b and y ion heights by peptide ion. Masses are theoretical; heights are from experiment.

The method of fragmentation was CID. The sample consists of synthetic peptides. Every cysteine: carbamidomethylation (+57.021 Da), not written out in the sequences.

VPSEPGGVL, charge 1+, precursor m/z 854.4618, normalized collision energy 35
413.203 = 8% <b4>
442.266 = 100% <y5>
510.256 = 1% <b5>
567.277 = 4% <b6>
571.309 = 4% <y6>
624.299 = 16% <b7>
658.341 = 2% <y7>
723.367 = 70% <b8>
755.393 = 21% <y8>

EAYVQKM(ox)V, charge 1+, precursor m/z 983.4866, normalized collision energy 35
364.150 = 34% <b3>
393.217 = 52% <y3>
463.219 = 48% <b4>
521.275 = 76% <y4>
591.277 = 60% <b5>
620.344 = 29% <y5>
719.372 = 74% <b6>
783.407 = 59% <y6>
854.444 = 19% <y7>
866.408 = 100% <b7>

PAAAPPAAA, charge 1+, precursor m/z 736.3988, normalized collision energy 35
240.134 = 1% <b3>
311.171 = 2% <b4>
329.182 = 4% <y4>
408.224 = 7% <b5>
426.235 = 100% <y5>
497.272 = 11% <y6>
568.309 = 3% <y7>
576.314 = 10% <b7>
647.351 = 33% <b8>

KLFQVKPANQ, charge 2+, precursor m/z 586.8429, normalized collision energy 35
242.186 = 12% <b2>
261.119 = 15% <y2>
332.156 = 2% <y3>
372.742 = 7% <b6++>
389.255 = 18% <b3>
392.719 = 1% <y7++>
429.209 = 77% <y4>
456.787 = 5% <b8++>
466.253 = 4% <y8++>
513.808 = 11% <b9++>
517.313 = 6% <b4>
522.795 = 28% <y9++>
557.304 = 71% <y5>
616.382 = 61% <b5>
656.373 = 45% <y6>
744.477 = 73% <b6>
784.431 = 28% <y7>
841.529 = 4% <b7>
912.567 = 23% <b8>
931.500 = 100% <y8>
1026.609 = 25% <b9>
1044.584 = 52% <y9>

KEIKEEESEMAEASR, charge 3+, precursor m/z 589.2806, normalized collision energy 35
175.119 = 3% <y1>
231.619 = 1% <y4++>
258.145 = 5% <b2>
262.151 = 6% <y2>
332.658 = 5% <y6++>
333.188 = 28% <y3>
371.229 = 16% <b3>
379.208 = 2% <b6++>
440.695 = 2% <y8++>
443.729 = 4% <b7++>
462.231 = 59% <y4>
487.245 = 6% <b8++>
499.324 = 5% <b4>
505.216 = 1% <y9++>
533.268 = 100% <y5>
551.767 = 17% <b9++>
569.738 = 3% <y10++>
617.287 = 14% <b10++>
628.366 = 4% <b5>
634.259 = 2% <y11++>
652.806 = 19% <b11++>
664.308 = 70% <y6>
698.306 = 12% <y12++>
717.327 = 12% <b12++>
752.845 = 5% <b13++>
754.849 = 29% <y13++>
757.409 = 6% <b6>
793.351 = 18% <y7>
796.361 = 2% <b14++>
819.370 = 63% <y14++>
880.383 = 17% <y8>
886.452 = 9% <b7>
973.484 = 4% <b8>
1009.425 = 4% <y9>
1102.526 = 6% <b9>
1138.468 = 2% <y10>
1233.567 = 1% <b10>
1267.511 = 2% <y11>

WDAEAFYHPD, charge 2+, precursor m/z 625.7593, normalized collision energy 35
231.098 = 19% <y2>
302.114 = 34% <b2>
339.648 = 2% <y5++>
368.156 = 34% <y3>
373.151 = 22% <b3>
439.688 = 4% <y7++>
475.206 = 3% <y8++>
502.193 = 34% <b4>
510.714 = 10% <b8++>
531.220 = 54% <y4>
532.720 = 15% <y9++>
559.241 = 7% <b9++>
573.230 = 34% <b5>
678.288 = 84% <y5>
720.299 = 22% <b6>
749.325 = 96% <y6>
878.368 = 42% <y7>
883.362 = 22% <b7>
949.405 = 100% <y8>
1020.421 = 28% <b8>
1064.432 = 12% <y9>

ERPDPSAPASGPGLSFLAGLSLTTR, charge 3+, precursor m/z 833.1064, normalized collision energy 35
276.167 = 3% <y2>
286.151 = 3% <b2>
377.214 = 8% <y3>
383.204 = 1% <b3>
409.740 = 6% <y8++>
425.706 = 4% <b8++>
466.282 = 1% <y9++>
490.298 = 16% <y4>
498.231 = 17% <b4>
504.741 = 3% <b10++>
533.252 = 8% <b11++>
539.816 = 5% <y10++>
577.330 = 38% <y5>
581.778 = 4% <b12++>
583.332 = 9% <y11++>
595.283 = 3% <b5>
610.289 = 5% <b13++>
639.874 = 5% <y12++>
666.831 = 52% <b14++>
668.385 = 12% <y13++>
682.315 = 5% <b6>
690.414 = 12% <y6>
710.347 = 55% <b15++>
716.912 = 40% <y14++>
745.422 = 10% <y15++>
747.436 = 100% <y7>
753.353 = 39% <b7>
783.881 = 56% <b16++>
788.938 = 36% <y16++>
818.473 = 69% <y8>
824.457 = 36% <y17++>
840.423 = 8% <b17++>
850.405 = 5% <b8>
872.983 = 47% <y18++>
875.942 = 86% <b18++>
904.452 = 17% <b19++>
908.502 = 4% <y19++>
921.442 = 9% <b9>
931.557 = 47% <y9>
952.018 = 19% <y20++>
960.994 = 48% <b20++>
1000.544 = 30% <y21++>
1004.510 = 27% <b21++>
1008.474 = 8% <b10>
1058.058 = 6% <y22++>
1061.052 = 13% <b22++>
1065.496 = 10% <b11>
1078.625 = 47% <y10>
1106.584 = 13% <y23++>
1111.576 = 10% <b23++>
1162.100 = 3% <b24++>
1162.549 = 5% <b12>
1165.658 = 45% <y11>
1184.635 = 3% <y24++>
1219.570 = 5% <b13>
1278.742 = 5% <y12>
1332.654 = 5% <b14>
1335.763 = 3% <y13>
1419.686 = 4% <b15>
1432.816 = 8% <y14>
1489.837 = 1% <y15>
1744.959 = 1% <y18>

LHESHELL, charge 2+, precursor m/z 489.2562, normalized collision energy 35
234.116 = 4% <b4++>
245.186 = 6% <y2>
251.150 = 16% <b2>
302.646 = 3% <b5++>
367.167 = 38% <b6++>
374.229 = 1% <y3>
380.193 = 4% <b3>
423.709 = 100% <b7++>
432.714 = 36% <y7++>
467.225 = 4% <b4>
598.320 = 3% <y5>
604.284 = 5% <b5>
727.362 = 16% <y6>
733.326 = 17% <b6>
846.410 = 6% <b7>

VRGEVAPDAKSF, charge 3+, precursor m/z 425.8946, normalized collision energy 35
306.677 = 27% <b6++>
332.669 = 100% <y6++>
355.203 = 4% <b7++>
368.187 = 5% <y7++>
381.213 = 2% <y3>
412.717 = 3% <b8++>
417.721 = 3% <y8++>
442.241 = 2% <b4>
452.250 = 1% <y4>
512.283 = 1% <b10++>
541.309 = 6% <b5>
567.277 = 3% <y5>
612.346 = 46% <b6>
664.330 = 26% <y6>

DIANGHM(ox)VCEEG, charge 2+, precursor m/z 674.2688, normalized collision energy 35
205.082 = 1% <y2>
229.118 = 2% <b2>
300.155 = 2% <b3>
334.124 = 3% <y3>
414.198 = 1% <b4>
494.155 = 14% <y4>
507.710 = 3% <b9++>
524.695 = 1% <y9++>
560.213 = 18% <y10++>
572.232 = 20% <b10++>
593.224 = 2% <y5>
608.279 = 2% <b6>
616.755 = 3% <y11++>
636.753 = 100% <b11++>
740.259 = 2% <y6>
755.314 = 2% <b7>
854.383 = 31% <b8>
934.339 = 4% <y8>
1014.413 = 22% <b9>
1048.382 = 6% <y9>
1119.419 = 4% <y10>
1143.456 = 19% <b10>

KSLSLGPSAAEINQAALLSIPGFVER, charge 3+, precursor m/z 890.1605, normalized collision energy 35
403.230 = 2% <y3>
529.334 = 3% <b5>
550.298 = 2% <y4>
607.320 = 2% <y5>
704.373 = 100% <y6>
734.394 = 2% <b15++>
770.441 = 4% <b8>
817.457 = 30% <y7>
826.454 = 13% <b17++>
841.478 = 1% <b9>
904.489 = 33% <y8>
912.515 = 2% <b10>
926.512 = 9% <b19++>
983.054 = 40% <b20++>
1017.573 = 13% <y9>
1031.581 = 2% <b21++>
1041.557 = 1% <b11>
1130.657 = 4% <y10>
1133.626 = 4% <b23++>
1154.642 = 1% <b12>
1201.694 = 3% <y11>
1247.681 = 2% <b25++>

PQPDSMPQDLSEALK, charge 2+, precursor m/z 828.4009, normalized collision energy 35
438.198 = 4% <b4>
500.769 = 1% <y9++>
525.230 = 2% <b5>
547.309 = 4% <y5>
566.289 = 1% <y10++>
609.805 = 5% <y11++>
656.271 = 11% <b6>
660.393 = 10% <y6>
667.319 = 1% <y12++>
715.845 = 42% <y13++>
753.324 = 5% <b7>
775.420 = 3% <y7>
779.875 = 2% <y14++>
903.478 = 1% <y8>
996.409 = 5% <b9>
1000.531 = 42% <y9>
1109.493 = 4% <b10>
1131.571 = 7% <y10>
1218.604 = 11% <y11>
1325.568 = 2% <b12>
1333.630 = 2% <y12>
1396.605 = 2% <b13>
1430.683 = 100% <y13>
1509.689 = 4% <b14>

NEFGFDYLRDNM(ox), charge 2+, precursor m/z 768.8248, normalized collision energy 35
244.093 = 10% <b2>
280.096 = 4% <y2>
391.161 = 32% <b3>
395.123 = 9% <y3>
414.189 = 1% <y6++>
448.183 = 9% <b4>
471.703 = 3% <y7++>
545.237 = 6% <y8++>
551.224 = 83% <y4>
571.767 = 4% <b9++>
573.748 = 4% <y9++>
595.251 = 17% <b5>
629.280 = 7% <b10++>
647.282 = 100% <y10++>
664.308 = 71% <y5>
686.302 = 20% <b11++>
710.278 = 28% <b6>
711.803 = 20% <y11++>
827.372 = 45% <y6>
873.341 = 12% <b7>
942.399 = 65% <y7>
986.425 = 23% <b8>
1089.467 = 25% <y8>
1142.526 = 25% <b9>
1146.488 = 77% <y9>
1257.553 = 12% <b10>
1293.557 = 54% <y10>
1371.596 = 14% <b11>

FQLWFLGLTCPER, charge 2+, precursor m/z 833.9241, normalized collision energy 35
276.134 = 20% <b2>
389.218 = 24% <b3>
401.214 = 34% <y3>
546.779 = 10% <y9++>
561.245 = 93% <y4>
575.298 = 27% <b4>
639.819 = 2% <y10++>
662.293 = 100% <y5>
696.361 = 12% <y11++>
722.366 = 32% <b5>
760.390 = 5% <y12++>
775.377 = 37% <y6>
892.472 = 17% <b7>
945.482 = 76% <y8>
1005.556 = 46% <b8>
1092.551 = 95% <y9>
1106.603 = 56% <b9>
1266.634 = 27% <b10>
1278.630 = 68% <y10>
1391.714 = 54% <y11>
1492.729 = 10% <b12>